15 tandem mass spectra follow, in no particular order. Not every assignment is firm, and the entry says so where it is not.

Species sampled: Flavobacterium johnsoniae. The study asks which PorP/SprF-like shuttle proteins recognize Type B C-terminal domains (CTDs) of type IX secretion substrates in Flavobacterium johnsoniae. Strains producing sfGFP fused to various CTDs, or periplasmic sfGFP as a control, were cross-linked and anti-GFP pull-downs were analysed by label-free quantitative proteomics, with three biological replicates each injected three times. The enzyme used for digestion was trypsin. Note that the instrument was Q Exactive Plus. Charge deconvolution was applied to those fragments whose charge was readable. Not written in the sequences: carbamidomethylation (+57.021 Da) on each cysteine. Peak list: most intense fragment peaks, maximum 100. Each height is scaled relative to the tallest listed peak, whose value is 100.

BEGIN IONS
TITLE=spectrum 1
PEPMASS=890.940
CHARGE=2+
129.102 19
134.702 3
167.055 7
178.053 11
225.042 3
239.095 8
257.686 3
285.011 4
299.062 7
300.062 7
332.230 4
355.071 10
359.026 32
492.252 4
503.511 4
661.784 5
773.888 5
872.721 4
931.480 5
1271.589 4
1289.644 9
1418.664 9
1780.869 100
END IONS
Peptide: SFKETQEQVENEGKK - 90%
Formula: C75H121N21O29
Calculated mass: 1779.8639 Da
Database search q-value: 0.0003
Annotated peaks:
ion	m/z
y1-H2O	129.102
y3	332.230
b4	492.252
y13++	773.888
y8	931.480
y11	1289.644
y12	1418.664
prec	1780.869

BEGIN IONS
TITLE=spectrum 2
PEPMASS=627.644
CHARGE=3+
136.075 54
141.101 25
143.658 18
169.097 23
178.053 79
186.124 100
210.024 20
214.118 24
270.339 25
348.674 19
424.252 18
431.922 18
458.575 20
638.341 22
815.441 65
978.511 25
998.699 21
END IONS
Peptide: NVNYDPSLYPEKWQK - 90%
Formula: C87H125N21O26
Calculated mass: 1879.9105 Da
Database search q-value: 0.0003
Annotated peaks:
ion	m/z
imm. Y	136.075
a2	186.124
b2	214.118
y10++	638.341
y6	815.441
y7	978.511

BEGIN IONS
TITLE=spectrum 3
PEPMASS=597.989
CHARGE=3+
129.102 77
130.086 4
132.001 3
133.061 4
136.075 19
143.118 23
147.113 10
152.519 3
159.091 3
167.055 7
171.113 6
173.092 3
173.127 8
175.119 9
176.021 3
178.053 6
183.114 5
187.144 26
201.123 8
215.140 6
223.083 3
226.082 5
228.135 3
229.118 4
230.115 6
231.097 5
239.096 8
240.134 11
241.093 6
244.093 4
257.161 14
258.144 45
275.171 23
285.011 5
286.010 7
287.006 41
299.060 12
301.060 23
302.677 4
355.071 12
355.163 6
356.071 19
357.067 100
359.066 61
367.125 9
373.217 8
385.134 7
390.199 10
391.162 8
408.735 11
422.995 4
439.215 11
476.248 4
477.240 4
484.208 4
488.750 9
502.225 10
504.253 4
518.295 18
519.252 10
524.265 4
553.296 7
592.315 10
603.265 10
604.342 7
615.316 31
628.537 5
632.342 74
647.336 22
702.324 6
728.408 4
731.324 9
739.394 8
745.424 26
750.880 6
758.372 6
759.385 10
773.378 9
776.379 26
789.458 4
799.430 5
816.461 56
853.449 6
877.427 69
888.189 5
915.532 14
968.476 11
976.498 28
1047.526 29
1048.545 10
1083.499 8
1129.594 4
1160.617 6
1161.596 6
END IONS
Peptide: KFENIIAVTEEKDQK - 99%
Formula: C79H130N20O27
Calculated mass: 1790.9414 Da
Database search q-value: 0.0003
Annotated peaks:
ion	m/z
y1-H2O	129.102
y1-NH3	130.086
internal AV-CO	143.118
y1	147.113
internal AV	171.113
internal VT-CO	173.127
internal VT-H2O	183.114
internal VT	201.123
internal EN-H2O	226.082
internal NI	228.135
internal TE	231.097
internal EN	244.093
y2-H2O	257.161
y2-NH3	258.144
y2	275.171
b6++	373.217
y3	390.199
internal FEN	391.162
b7++	408.735
y7++	439.215
y8++	488.750
b4-NH3	502.225
y4	518.295
b4	519.252
y9++	524.265
prec-NH3+++	592.315
a5	604.342
b5-NH3	615.316
b5	632.342
y5	647.336
b6-NH3	728.408
b6	745.424
b13-NH3++	750.880
y6-H2O	758.372
y6	776.379
b7-NH3	799.430
b7	816.461
y7	877.427
b8	915.532
y8	976.498
y9	1047.526
y10	1160.617

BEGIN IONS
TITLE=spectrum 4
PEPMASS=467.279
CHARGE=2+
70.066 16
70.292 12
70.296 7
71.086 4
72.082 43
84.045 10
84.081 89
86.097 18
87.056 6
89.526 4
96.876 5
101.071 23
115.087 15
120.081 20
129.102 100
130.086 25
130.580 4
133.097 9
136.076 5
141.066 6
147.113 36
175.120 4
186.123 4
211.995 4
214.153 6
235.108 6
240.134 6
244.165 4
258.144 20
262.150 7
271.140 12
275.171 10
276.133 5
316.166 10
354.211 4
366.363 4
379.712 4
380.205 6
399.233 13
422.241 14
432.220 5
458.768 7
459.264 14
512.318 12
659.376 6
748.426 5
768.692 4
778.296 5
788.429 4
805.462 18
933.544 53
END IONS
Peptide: KGNVIFQK - 99%
Formula: C43H72N12O11
Calculated mass: 932.5444 Da
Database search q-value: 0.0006
Annotated peaks:
ion	m/z
imm. V	72.082
imm. Q-NH3	84.045
imm. K-NH3	84.081
imm. L/I	86.097
imm. N	87.056
imm. Q	101.071
imm. F	120.081
y1-H2O	129.102
y1-NH3	130.086
y1	147.113
b2	186.123
y2-NH3	258.144
internal GNV	271.140
y2	275.171
b4	399.233
y3	422.241
prec-NH3++	458.768
b5	512.318
b6	659.376
y6	748.426
y7-NH3	788.429
y7	805.462

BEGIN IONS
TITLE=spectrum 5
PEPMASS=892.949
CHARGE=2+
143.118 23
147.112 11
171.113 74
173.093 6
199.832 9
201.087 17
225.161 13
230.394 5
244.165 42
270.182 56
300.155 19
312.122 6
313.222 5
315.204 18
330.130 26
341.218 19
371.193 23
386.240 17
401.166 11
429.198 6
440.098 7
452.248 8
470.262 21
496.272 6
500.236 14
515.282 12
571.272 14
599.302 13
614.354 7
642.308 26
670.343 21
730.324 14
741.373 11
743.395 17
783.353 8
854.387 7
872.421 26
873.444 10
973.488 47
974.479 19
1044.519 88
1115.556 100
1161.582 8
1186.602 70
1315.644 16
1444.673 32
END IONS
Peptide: AVVAEEAAATEEVEAAPK - 99%
Formula: C76H125N19O30
Calculated mass: 1783.8840 Da
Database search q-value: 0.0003
Annotated peaks:
ion	m/z
a2	143.118
y1	147.112
b2	171.113
internal AT	173.093
internal AE	201.087
y2	244.165
b3	270.182
internal VAE	300.155
a4	313.222
y3	315.204
internal AEE	330.130
b4	341.218
internal VEAA	371.193
y4	386.240
internal AEEA	401.166
internal VAEE	429.198
b5-H2O	452.248
b5	470.262
y5	515.282
b6	599.302
y6	614.354
b7	670.343
b8	741.373
y7	743.395
y8	872.421
y9	973.488
y10	1044.519
y11	1115.556
y12	1186.602
y13	1315.644
y14	1444.673

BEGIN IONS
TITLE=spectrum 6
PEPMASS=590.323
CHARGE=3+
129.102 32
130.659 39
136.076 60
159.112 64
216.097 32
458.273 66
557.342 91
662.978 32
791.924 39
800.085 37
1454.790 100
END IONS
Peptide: VSGALEEGKNQVVVSPR - 90%
Formula: C75H129N23O26
Calculated mass: 1767.9479 Da
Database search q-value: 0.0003
Annotated peaks:
ion	m/z
a2	159.112
internal SGA	216.097
y4	458.273
y5	557.342
y15++	791.924
y13	1454.790

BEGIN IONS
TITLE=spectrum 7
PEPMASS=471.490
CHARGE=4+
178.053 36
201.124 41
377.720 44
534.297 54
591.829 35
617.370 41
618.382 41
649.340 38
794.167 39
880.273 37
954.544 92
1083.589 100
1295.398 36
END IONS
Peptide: NDNNKDVELSHTVNRK - 90%
Formula: C76H127N27O29
Calculated mass: 1881.9293 Da
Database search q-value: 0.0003
Annotated peaks:
ion	m/z
internal LS	201.124
y6++	377.720
y10++	591.829
y5	617.370
y11++	649.340
y8	954.544
y9	1083.589

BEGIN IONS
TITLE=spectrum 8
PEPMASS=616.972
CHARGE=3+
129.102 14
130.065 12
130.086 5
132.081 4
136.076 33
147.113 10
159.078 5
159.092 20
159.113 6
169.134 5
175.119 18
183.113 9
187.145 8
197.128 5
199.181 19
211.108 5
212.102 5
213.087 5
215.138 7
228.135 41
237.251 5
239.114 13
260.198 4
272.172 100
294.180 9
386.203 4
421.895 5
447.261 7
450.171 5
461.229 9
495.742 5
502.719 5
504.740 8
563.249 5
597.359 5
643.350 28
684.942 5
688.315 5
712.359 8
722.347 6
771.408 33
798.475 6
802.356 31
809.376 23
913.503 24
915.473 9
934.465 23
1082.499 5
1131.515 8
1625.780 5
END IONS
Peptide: KQETEADLYSYNFLK - 90%
Formula: C84H125N19O28
Calculated mass: 1847.8941 Da
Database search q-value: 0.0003
Annotated peaks:
ion	m/z
y1-H2O	129.102
y1-NH3	130.086
imm. Y	136.076
y1	147.113
y2	260.198
b3	386.203
y6	771.408
b7	802.356
y7	934.465

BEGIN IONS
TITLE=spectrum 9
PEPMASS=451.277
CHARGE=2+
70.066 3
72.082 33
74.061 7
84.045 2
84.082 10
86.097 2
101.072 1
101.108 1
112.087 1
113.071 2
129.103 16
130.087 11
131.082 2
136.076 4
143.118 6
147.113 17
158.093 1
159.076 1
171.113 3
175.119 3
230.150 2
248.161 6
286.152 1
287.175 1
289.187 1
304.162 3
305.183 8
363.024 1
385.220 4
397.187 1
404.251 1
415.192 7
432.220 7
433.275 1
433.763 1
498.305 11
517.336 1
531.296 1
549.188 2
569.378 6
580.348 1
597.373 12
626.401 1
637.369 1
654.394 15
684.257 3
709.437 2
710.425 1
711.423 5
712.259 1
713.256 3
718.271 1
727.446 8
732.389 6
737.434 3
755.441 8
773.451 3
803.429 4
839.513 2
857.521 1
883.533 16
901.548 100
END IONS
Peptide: RVELVGTK - 99%
Formula: C39H72N12O12
Calculated mass: 900.5393 Da
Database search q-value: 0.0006
Annotated peaks:
ion	m/z
imm. V	72.082
imm. T	74.061
imm. E-H2O	84.045
imm. K-NH3	84.082
imm. L/I	86.097
imm. K	101.108
imm. R-NH3	112.087
y1-H2O	129.103
y1-NH3	130.087
y1	147.113
y2-H2O	230.150
y2	248.161
y3-H2O	287.175
y3	305.183
b3	385.220
y4	404.251
b4	498.305
y5	517.336
a5	569.378
b5-NH3	580.348
b5	597.373
a6	626.401
b6-NH3	637.369
b6	654.394
a7	727.446
b7-H2O	737.434
b7	755.441
prec	901.548

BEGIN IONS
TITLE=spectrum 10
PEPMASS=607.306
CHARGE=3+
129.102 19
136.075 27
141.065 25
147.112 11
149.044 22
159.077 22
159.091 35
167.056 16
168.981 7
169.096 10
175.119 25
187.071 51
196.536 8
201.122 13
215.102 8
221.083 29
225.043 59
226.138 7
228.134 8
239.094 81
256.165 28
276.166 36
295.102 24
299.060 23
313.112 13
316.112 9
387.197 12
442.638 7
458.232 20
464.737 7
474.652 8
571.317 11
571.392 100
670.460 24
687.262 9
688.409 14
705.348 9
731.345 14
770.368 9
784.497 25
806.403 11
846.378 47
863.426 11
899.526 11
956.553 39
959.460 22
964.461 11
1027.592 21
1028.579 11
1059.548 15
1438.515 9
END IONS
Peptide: VDAEQSILTGTVSQDTR - 90%
Formula: C74H126N22O31
Calculated mass: 1818.8959 Da
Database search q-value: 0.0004
Annotated peaks:
ion	m/z
y1	175.119
b2	215.102
y2	276.166
y6	705.348
y7	806.403
y8	863.426
y9	964.461
y10-H2O	1059.548

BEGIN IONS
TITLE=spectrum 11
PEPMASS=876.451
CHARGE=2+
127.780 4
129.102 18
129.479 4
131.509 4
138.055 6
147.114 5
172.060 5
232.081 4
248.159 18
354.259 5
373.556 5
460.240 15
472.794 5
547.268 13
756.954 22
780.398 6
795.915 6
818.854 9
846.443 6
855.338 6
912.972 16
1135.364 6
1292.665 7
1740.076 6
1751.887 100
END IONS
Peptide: KTGNTFSGLWISPDTK - 90%
Formula: C79H122N20O25
Calculated mass: 1750.8890 Da
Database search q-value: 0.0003
Annotated peaks:
ion	m/z
y1-H2O	129.102
y1	147.114
y2	248.159
y4	460.240
y5	547.268
y7	846.443
b12	1292.665
prec	1751.887

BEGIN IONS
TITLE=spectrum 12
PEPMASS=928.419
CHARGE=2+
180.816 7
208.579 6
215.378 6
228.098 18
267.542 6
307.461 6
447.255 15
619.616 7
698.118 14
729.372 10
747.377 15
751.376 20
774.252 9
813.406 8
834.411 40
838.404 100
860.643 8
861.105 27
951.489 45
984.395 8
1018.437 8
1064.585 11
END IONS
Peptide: VAGPVENNGCPWPDTDK - 60%
Annotated peaks:
ion	m/z
b9	838.404
y8	1018.437

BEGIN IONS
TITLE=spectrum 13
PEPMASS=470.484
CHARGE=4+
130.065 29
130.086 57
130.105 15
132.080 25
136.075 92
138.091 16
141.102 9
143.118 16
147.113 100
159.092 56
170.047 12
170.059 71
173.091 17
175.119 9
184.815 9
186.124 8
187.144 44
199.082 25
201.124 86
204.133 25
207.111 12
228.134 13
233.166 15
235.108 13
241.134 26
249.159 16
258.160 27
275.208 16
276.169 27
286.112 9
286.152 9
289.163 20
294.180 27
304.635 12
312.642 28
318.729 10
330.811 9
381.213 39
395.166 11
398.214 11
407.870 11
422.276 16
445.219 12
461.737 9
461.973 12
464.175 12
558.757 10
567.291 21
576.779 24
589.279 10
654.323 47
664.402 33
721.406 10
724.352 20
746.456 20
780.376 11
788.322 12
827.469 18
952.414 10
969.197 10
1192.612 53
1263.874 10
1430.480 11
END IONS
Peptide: WVQDGTGGNHYIEFKK - 90%
Formula: C86H123N23O25
Calculated mass: 1877.9060 Da
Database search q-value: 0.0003
Annotated peaks:
ion	m/z
y1-NH3	130.086
imm. Y	136.075
y1	147.113
imm. W	159.092
a2	258.160
y2	275.208
b2	286.152
y10+++	398.214
y3	422.276
y5	664.402
y13-H2O++	724.352
y6	827.469
y10	1192.612

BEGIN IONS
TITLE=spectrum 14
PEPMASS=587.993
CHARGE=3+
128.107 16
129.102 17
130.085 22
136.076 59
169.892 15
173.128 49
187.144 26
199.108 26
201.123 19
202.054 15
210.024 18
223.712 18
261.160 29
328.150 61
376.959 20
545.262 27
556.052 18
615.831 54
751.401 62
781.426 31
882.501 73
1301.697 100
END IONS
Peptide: VTFLAPNHPVLNTPNK - 90%
Formula: C81H128N22O22
Calculated mass: 1760.9574 Da
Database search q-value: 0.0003
Annotated peaks:
ion	m/z
y1-H2O	129.102
y1-NH3	130.085
a2	173.128
internal TP	199.108
b2	201.123
internal FL	261.160
y11++	615.831
y14++	781.426
y8	882.501
y12	1301.697

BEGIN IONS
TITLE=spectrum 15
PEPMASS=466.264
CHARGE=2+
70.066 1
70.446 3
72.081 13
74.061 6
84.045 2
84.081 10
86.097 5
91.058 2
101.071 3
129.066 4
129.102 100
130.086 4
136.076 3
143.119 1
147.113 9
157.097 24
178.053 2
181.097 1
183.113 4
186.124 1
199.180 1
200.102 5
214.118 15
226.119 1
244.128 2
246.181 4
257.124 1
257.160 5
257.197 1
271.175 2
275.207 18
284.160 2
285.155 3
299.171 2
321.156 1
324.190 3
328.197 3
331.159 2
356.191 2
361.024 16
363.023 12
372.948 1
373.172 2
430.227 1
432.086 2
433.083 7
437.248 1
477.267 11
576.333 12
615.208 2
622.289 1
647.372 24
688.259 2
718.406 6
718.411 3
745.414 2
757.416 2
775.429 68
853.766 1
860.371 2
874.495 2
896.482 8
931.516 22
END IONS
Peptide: GVGAAVSDKK - 99%
Formula: C39H70N12O14
Calculated mass: 930.5134 Da
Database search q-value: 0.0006
Annotated peaks:
ion	m/z
imm. V	72.081
imm. K-NH3	84.081
internal GA-CO	101.071
internal GA	129.066
a2	129.102
y1-NH3	130.086
y1	147.113
b2	157.097
a3	186.124
internal GAA	200.102
b3	214.118
internal DK	244.128
a4	257.160
y2-H2O	257.197
y2	275.207
b4	285.155
internal VGAA	299.171
y6++	324.190
a5	328.197
internal SDK	331.159
b5	356.191
internal AVSD	373.172
internal VSDK	430.227
b6-H2O	437.248
y4	477.267
y5	576.333
y6	647.372
y7	718.411
y8-H2O	757.416
y8	775.429
y9	874.495
prec	931.516